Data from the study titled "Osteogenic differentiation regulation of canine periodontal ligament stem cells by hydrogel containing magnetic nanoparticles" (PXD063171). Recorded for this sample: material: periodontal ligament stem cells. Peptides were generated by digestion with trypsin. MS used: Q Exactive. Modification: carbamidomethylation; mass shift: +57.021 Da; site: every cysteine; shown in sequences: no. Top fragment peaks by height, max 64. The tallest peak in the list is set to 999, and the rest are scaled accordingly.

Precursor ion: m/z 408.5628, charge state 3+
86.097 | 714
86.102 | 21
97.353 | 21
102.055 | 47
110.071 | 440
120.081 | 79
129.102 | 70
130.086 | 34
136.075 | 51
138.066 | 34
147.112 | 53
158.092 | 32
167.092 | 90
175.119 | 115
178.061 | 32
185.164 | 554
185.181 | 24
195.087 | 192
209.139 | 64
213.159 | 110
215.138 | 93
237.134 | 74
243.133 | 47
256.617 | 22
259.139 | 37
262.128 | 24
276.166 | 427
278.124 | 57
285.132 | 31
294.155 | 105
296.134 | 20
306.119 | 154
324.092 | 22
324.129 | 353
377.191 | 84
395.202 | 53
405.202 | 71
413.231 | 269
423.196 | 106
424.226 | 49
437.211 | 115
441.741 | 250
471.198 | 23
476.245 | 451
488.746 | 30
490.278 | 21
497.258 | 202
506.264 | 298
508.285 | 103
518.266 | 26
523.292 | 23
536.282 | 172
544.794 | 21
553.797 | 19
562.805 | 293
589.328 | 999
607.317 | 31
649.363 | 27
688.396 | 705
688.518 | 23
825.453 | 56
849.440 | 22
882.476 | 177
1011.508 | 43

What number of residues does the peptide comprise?
A total of 11 residues.

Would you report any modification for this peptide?
None.

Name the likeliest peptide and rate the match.
VLEGHVLAETR (very high, 99%)

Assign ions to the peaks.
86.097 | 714 immonium L/I
86.102 | 21 n/a
97.353 | 21 n/a
102.055 | 47 immonium E
110.071 | 440 immonium H
120.081 | 79 n/a
129.102 | 70 n/a
130.086 | 34 n/a
136.075 | 51 n/a
138.066 | 34 n/a
147.112 | 53 n/a
158.092 | 32 y1-NH3
167.092 | 90 int. GH-CO
175.119 | 115 y1
178.061 | 32 n/a
185.164 | 554 a2
185.181 | 24 n/a
195.087 | 192 int. GH
209.139 | 64 int. HV-CO
213.159 | 110 b2
215.138 | 93 int. LE-CO
237.134 | 74 int. HV
243.133 | 47 int. LE
256.617 | 22 n/a
259.139 | 37 y2-NH3
262.128 | 24 n/a
276.166 | 427 y2
278.124 | 57 n/a
285.132 | 31 n/a
294.155 | 105 int. GHV
296.134 | 20 n/a
306.119 | 154 int. EGH-H2O
324.092 | 22 n/a
324.129 | 353 int. EGH
377.191 | 84 n/a
395.202 | 53 n/a
405.202 | 71 n/a
413.231 | 269 y7++
423.196 | 106 int. EGHV
424.226 | 49 n/a
437.211 | 115 int. LEGH
441.741 | 250 y8++
471.198 | 23 n/a
476.245 | 451 y4
488.746 | 30 n/a
490.278 | 21 n/a
497.258 | 202 y9-H2O++
506.264 | 298 y9++
508.285 | 103 a5
518.266 | 26 b5-H2O
523.292 | 23 n/a
536.282 | 172 b5
544.794 | 21 n/a
553.797 | 19 y10-H2O++
562.805 | 293 y10++
589.328 | 999 y5
607.317 | 31 n/a
649.363 | 27 n/a
688.396 | 705 y6
688.518 | 23 n/a
825.453 | 56 y7
849.440 | 22 n/a
882.476 | 177 y8
1011.508 | 43 n/a

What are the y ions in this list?
y1, y2, y4, y5, y6, y7, y8, y9 and y10.